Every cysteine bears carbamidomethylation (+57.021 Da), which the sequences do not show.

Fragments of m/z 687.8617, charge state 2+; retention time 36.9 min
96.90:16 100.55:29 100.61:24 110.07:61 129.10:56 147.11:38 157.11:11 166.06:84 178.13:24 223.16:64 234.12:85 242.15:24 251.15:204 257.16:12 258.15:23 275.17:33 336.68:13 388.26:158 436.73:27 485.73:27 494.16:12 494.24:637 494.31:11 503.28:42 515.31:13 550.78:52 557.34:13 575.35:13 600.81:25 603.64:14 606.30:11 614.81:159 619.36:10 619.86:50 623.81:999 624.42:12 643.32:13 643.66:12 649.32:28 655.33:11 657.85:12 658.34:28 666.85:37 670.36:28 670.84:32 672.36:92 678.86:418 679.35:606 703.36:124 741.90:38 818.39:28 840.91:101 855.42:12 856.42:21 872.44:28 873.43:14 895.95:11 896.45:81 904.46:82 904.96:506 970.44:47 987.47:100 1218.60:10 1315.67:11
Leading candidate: RLMRDAEDLQK
Conf.: confident
Elemental formula: C56H99N19O19S
Calculated mass: 1373.7085 Da
Mass error: +0.2 ppm
Intensity explained: 50%
Bond coverage: 6 of 10
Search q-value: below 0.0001
Protein match: Apolipoprotein E (Apoe, P08226)
Residues: 157-167
Neutral mass: 1373.709 Da
Residues the ladder does not order: R1-R4, A6-E7
Peaks accounted for:
129.10,y1-H2O
147.11,y1
242.15,internal LQ
257.16,y2-H2O
258.15,y2-NH3
275.17,y2
336.68,b5++
388.26,y3
436.73,b7++
485.73,b8-NH3++
494.24,b8++
503.28,y4
550.78,b9++
557.34,b4
600.81,y10-H2O++
606.30,b10-NH3++
614.81,b10++
655.33,b5-NH3
672.36,b5
678.86,precursor-H2O++
679.35,precursor-NH3++
703.36,y6
818.39,y7
855.42,b7-NH3
872.44,b7
970.44,b8-NH3
987.47,b8

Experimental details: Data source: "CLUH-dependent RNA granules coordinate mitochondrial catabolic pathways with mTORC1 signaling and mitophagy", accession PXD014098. The sample material stems from Mus musculus. Experimental condition: material: primary hepatocytes; genotype: liver-specific Cluh knockout. For digestion, trypsin was used. Instrument: Q Exactive (fragmentation by HCD).